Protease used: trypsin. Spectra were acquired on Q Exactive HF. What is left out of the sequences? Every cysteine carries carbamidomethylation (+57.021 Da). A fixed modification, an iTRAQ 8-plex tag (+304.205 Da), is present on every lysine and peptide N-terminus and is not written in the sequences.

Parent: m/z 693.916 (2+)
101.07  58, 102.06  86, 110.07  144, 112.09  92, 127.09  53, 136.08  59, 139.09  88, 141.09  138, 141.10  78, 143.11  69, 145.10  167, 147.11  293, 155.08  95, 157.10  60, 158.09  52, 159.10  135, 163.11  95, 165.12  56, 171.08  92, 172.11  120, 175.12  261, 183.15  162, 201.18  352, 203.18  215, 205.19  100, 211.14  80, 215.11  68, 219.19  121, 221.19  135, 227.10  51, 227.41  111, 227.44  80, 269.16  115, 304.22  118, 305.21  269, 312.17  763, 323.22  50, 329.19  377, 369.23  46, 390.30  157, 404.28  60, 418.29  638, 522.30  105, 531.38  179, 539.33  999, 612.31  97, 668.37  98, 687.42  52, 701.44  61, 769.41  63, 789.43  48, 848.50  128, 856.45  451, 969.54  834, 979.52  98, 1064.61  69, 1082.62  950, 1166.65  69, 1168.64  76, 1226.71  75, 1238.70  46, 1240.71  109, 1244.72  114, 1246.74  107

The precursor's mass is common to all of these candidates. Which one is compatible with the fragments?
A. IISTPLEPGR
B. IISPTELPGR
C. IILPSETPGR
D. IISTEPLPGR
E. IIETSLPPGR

D: IISTEPLPGR. The b and y ion matches total 8 for A, 7 for B, 6 for C, 10 for D and 8 for E.

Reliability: 99%
Fragment ions:
Imm-E: 102.06
Imm-R-17: 112.09
int PG-28: 127.09
int PG: 155.08
y1-17: 158.09
y1: 175.12
int PL-28: 183.15
int PL: 211.14
y2-17: 215.11
int EP: 227.10
y3-17: 312.17
y3: 329.19
a1: 390.30
b1: 418.29
y5-17: 522.30
b2: 531.38
y5: 539.33
y6: 668.37
b4-18: 701.44
y7: 769.41
b5: 848.50
y8: 856.45
y9: 969.54